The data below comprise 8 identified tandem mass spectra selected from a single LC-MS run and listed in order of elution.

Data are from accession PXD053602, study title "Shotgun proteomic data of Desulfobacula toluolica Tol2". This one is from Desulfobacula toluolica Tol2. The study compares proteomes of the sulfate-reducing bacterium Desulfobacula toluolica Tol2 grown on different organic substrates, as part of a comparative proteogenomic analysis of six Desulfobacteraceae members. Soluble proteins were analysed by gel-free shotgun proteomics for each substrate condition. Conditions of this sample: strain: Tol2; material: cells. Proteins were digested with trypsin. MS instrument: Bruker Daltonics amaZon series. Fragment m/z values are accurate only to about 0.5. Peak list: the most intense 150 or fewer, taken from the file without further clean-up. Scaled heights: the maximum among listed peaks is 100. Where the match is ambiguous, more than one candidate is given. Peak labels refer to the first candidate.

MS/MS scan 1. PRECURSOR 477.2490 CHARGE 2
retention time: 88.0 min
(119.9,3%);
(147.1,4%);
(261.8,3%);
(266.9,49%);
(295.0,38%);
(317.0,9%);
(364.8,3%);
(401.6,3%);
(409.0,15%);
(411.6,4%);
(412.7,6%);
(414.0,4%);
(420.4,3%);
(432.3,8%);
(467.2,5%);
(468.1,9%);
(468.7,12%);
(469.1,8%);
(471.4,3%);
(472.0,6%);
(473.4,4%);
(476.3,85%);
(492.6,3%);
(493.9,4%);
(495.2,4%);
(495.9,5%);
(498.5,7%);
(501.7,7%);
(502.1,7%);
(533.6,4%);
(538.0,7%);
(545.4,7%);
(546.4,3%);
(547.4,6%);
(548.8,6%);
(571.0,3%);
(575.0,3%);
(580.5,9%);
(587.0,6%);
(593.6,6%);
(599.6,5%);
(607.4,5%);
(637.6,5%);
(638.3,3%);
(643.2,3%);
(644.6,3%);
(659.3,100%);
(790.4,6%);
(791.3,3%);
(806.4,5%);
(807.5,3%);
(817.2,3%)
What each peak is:
147.1 → y1
266.9 → a2
295.0 → b2
317.0 → y3
409.0 → b3
468.1 → p-18^2
545.4 → y5
546.4 → y5 iso1
659.3 → y6
806.4 → y7
807.5 → y7 iso1
Best hit: FFNIDAVK
Confidence: 0.99
Also possible: none

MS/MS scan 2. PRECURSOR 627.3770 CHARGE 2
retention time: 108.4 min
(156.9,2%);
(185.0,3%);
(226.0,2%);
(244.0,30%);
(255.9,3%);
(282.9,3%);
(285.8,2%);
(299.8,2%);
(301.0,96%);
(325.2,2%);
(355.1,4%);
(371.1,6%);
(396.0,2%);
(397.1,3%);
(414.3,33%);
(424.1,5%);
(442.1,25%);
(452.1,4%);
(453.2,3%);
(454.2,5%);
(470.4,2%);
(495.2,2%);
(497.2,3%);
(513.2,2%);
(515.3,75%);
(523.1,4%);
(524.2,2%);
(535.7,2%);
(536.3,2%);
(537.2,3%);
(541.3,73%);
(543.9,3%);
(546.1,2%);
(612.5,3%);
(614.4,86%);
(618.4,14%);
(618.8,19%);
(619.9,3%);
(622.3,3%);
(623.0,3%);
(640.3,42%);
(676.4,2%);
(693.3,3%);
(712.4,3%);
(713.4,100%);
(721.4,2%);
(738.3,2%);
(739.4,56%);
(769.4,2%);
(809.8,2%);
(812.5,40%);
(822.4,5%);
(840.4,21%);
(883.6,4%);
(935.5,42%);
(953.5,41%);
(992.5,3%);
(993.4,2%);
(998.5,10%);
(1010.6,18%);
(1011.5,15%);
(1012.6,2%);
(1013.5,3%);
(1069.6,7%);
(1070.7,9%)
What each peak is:
185.0 → b2
244.0 → y2
301.0 → y3
371.1 → b4
414.3 → y4
424.1 → b5-18
442.1 → b5
497.2 → y5-18
515.3 → y5
541.3 → b6
614.4 → y6
618.4 → p-18^2
622.3 → b7-18
640.3 → b7
713.4 → y7
721.4 → b8-18
739.4 → b8
812.5 → y8
822.4 → b9-18
840.4 → b9
883.6 → y9
935.5 → b10-18
953.5 → b10
992.5 → b11-18
993.4 → b11-18 iso1
998.5 → y10
1010.6 → b11
1069.6 → y11
Best hit: ALADAVVVTLGPK
Confidence: 0.99
Also possible: none

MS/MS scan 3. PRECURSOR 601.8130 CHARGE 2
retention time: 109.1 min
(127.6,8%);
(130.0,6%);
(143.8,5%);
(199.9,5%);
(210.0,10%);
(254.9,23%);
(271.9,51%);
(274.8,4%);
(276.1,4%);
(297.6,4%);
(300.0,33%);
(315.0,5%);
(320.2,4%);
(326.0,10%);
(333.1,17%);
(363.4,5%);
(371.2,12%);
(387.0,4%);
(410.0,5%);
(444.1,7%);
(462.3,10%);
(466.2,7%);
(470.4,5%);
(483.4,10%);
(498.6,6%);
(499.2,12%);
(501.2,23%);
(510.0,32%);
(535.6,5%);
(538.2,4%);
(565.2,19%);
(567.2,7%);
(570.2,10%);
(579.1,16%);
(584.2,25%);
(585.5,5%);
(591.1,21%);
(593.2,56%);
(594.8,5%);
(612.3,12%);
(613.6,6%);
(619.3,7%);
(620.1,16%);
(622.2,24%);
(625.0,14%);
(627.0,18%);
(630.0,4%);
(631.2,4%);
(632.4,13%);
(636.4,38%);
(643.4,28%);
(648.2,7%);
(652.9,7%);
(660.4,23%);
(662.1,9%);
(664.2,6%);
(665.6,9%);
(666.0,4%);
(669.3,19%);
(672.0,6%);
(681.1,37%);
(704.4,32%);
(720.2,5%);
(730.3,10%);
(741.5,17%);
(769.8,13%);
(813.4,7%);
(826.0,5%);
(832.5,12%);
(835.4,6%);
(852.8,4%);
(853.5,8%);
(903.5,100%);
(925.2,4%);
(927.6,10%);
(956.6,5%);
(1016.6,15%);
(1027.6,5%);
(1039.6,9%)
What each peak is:
130.0 → y1-17
271.9 → a2
300.0 → b2
333.1 → y2
371.2 → b3
444.1 → y3-18
462.3 → y3
499.2 → b4
591.1 → y4
593.2 → p-18^2
612.3 → b5
704.4 → y5
741.5 → b6
832.5 → y6
853.5 → b7-17
903.5 → y7
1016.6 → y8
Best hit: WLAQIEEWK
Confidence: 0.99
Also possible: none

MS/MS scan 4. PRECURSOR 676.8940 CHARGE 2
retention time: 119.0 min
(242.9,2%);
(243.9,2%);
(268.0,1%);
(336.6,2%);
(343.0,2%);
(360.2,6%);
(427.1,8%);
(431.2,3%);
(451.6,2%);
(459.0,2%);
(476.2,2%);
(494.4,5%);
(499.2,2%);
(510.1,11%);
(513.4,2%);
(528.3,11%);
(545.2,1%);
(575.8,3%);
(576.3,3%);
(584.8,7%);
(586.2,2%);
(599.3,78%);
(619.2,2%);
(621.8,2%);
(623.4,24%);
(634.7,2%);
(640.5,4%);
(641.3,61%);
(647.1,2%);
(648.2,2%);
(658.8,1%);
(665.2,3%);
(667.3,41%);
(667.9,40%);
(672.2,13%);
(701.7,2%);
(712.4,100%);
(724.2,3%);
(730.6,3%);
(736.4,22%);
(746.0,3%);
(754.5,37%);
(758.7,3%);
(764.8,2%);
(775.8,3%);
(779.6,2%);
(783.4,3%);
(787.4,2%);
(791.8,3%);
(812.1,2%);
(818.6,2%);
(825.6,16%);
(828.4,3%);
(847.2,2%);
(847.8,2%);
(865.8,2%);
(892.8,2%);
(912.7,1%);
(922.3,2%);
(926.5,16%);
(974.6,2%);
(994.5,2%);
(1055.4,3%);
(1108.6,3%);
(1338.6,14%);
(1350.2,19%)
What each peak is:
360.2 → y3
427.1 → b4
431.2 → y4
510.1 → b5-18
528.3 → b5
575.8 → y11-18^2
584.8 → y11^2
599.3 → y6
623.4 → b6-18
641.3 → b6
667.9 → p-18^2
712.4 → y7
736.4 → b7-18
754.5 → b7
825.6 → y8
926.5 → y9
1055.4 → y10
Best hit: LALETIIPAANVK
Confidence: 0.99
Also possible: none

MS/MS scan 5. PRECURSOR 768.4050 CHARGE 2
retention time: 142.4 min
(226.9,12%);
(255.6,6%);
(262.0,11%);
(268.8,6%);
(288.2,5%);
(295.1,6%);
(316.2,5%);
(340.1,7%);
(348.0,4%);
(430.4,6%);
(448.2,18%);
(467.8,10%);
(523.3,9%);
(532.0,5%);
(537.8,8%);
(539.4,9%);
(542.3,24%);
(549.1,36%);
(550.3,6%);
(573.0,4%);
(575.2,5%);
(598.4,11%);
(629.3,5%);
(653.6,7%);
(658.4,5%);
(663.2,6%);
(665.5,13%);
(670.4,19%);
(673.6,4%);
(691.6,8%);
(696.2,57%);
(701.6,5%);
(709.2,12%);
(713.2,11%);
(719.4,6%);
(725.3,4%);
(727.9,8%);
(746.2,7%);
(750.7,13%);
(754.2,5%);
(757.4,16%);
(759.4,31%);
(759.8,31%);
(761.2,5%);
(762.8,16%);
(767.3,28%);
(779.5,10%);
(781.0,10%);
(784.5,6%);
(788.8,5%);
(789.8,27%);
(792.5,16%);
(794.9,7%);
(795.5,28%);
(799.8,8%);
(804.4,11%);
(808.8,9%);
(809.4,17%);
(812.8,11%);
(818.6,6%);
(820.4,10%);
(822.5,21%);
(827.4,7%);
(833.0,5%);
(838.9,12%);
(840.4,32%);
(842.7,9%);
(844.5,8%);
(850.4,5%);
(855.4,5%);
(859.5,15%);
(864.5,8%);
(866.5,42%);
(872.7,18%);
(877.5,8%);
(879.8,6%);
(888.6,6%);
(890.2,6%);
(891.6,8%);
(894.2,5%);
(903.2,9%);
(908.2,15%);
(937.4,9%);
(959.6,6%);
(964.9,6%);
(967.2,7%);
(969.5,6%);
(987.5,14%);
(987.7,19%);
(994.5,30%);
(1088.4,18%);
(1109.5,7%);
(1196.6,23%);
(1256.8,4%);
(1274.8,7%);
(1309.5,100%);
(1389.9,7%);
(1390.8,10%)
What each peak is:
262.0 → y2
340.1 → b3
448.2 → y3
542.3 → b5
549.1 → y4
550.3 → y4 iso1
670.4 → b7
696.2 → y5
709.2 → b8-18
759.4 → p-18^2
809.4 → y6
822.5 → b9-18
840.4 → b9
866.5 → y7
937.4 → y8
959.6 → a10
969.5 → b10-18
987.5 → b10
994.5 → y9
1088.4 → b11
1109.5 → y10
1196.6 → y11
1274.8 → b12
1309.5 → y12
1389.9 → b13
Best hit: IIISDGAGLFTWDK
Confidence: 0.99
Also possible: none

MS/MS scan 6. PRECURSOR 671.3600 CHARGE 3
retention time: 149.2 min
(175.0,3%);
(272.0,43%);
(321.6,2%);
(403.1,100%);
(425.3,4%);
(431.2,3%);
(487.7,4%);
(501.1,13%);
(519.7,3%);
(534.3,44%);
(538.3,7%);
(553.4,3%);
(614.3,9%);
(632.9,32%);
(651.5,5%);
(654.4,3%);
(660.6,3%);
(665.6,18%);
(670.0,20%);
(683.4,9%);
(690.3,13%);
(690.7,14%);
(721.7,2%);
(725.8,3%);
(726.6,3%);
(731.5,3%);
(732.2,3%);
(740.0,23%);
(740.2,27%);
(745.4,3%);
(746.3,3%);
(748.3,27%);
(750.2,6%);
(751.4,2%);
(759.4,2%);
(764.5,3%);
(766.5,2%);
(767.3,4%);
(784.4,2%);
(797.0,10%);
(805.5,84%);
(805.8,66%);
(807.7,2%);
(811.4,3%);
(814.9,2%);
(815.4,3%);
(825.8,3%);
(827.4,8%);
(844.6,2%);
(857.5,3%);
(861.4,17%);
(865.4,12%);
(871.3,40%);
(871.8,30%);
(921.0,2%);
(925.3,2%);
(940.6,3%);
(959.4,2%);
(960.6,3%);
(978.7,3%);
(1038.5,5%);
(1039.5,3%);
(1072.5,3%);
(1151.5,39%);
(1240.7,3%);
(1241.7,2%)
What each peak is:
175.0 → y1
272.0 → y2
403.1 → y3
431.2 → y7^2
487.7 → y8^2
519.7 → b9^2
534.3 → y4
614.3 → b5
632.9 → b11^2
651.5 → y11^2
665.6 → p-18^3
683.4 → a6
690.3 → b12^2
740.2 → b13^2
748.3 → y6
805.5 → b14^2
861.4 → y7
871.3 → b15^2
1038.5 → b9
1039.5 → b9 iso1
1151.5 → b10
Best hit: INEEKPDLVILDVMMPR
Confidence: 0.99
Also possible: none

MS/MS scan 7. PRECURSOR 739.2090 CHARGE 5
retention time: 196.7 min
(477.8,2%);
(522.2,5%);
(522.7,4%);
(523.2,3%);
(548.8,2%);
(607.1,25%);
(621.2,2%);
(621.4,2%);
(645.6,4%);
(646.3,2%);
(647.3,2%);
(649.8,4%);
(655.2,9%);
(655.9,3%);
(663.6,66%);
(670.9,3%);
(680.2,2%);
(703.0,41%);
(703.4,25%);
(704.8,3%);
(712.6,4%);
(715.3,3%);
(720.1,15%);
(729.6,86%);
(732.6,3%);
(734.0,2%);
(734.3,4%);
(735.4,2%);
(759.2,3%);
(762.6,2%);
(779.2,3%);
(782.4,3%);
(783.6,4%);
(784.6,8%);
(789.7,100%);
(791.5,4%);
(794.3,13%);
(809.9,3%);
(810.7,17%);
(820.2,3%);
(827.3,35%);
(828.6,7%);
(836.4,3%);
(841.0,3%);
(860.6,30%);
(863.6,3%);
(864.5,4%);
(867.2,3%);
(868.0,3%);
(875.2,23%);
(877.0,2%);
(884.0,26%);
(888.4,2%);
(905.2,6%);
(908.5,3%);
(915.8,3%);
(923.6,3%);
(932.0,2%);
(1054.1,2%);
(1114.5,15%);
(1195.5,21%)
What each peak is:
655.2 → y11^2 or b13-18^2
703.0 → y20^3
729.6 → b14^2
789.7 → y22^3
794.3 → b15^2
827.3 → y23^3
860.6 → y24^3
875.2 → y17^2
884.0 → y25^3
1114.5 → b11
1195.5 → y10 or b12-18
Best hit: TVKENASELAAVIMEPFLGAGGVVLPKPGYLEHVR
Confidence: 0.90
Also possible: none

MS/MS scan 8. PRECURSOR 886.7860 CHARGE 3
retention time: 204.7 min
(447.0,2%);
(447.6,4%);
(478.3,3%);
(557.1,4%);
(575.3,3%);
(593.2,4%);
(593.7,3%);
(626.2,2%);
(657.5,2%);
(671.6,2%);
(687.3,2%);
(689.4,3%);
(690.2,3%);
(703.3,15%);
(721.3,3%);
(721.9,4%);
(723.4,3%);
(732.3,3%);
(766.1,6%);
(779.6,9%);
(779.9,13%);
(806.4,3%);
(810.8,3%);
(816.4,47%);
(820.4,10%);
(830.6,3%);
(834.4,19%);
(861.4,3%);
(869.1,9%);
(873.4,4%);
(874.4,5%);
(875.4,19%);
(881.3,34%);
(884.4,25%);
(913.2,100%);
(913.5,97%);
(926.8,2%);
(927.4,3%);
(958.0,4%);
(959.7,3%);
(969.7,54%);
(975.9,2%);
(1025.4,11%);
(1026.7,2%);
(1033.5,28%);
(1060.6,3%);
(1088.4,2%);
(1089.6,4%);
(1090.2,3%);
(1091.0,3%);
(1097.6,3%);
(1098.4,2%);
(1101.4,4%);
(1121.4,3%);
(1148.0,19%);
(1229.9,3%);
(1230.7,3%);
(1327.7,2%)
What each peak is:
478.3 → y4
593.2 → b5
657.5 → y11^2
703.3 → b6-18
721.3 → b6
779.9 → y13^2
816.4 → b7-18
820.4 → y21^3
834.4 → b7
873.4 → b8-18
875.4 → y15-18^2
884.4 → y15^2
913.2 → y16^2
969.7 → y17^2
975.9 → b17^2
1033.5 → y18^2
1091.0 → b19^2
1097.6 → y19^2
1101.4 → b10
1148.0 → y20^2
Best hit: EAYTQQLGPLPFEIIHITEFLAK
Confidence: 0.99
Also possible: none